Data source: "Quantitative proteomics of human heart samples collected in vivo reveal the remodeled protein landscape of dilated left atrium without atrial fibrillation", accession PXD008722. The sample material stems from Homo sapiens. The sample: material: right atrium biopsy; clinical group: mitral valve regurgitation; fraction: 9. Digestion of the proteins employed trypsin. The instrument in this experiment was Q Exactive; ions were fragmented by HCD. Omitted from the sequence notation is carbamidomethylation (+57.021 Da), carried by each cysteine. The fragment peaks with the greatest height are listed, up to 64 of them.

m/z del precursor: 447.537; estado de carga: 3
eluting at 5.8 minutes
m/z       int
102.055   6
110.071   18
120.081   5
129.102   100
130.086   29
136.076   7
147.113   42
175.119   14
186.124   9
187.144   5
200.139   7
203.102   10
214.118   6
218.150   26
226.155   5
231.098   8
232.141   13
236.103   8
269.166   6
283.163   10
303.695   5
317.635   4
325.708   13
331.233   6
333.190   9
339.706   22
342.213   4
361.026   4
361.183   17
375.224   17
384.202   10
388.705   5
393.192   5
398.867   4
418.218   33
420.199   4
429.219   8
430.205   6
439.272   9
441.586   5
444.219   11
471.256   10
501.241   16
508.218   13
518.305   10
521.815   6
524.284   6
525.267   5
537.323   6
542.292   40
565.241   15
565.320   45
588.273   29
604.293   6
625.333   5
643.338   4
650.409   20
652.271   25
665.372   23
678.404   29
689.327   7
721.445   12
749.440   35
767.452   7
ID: KNVEAM[+15.9949]SGM[+15.9949]EGR (confidence 0.99)
Matched intensity: 26% | Bonds covered: 9 of 11 | Residues the ladder does not order: K1-V3
Identified fragments: 175.119 (y1), 232.141 (y2), 361.183 (y3), 508.218 (y4), 565.241 (y5), 652.271 (y6), 342.213 (b3), 471.256 (b4), 542.292 (b5), 689.327 (b6), 444.219 (y4-CH4SO), 501.241 (y5-CH4SO), 588.273 (y6-CH4SO), 317.635 (y6-H2O²⁺), 524.284 (b5-H2O), 525.267 (b5-NH3), 625.333 (b6-CH4SO), 102.055 (E immonium)
Further peaks fit a co-eluting peptide: TLRGHLAK [z=2] - 147.113 (y1), 218.150 (y2), 331.233 (y3), 565.320 (b5), 678.404 (b6), 749.440 (b7)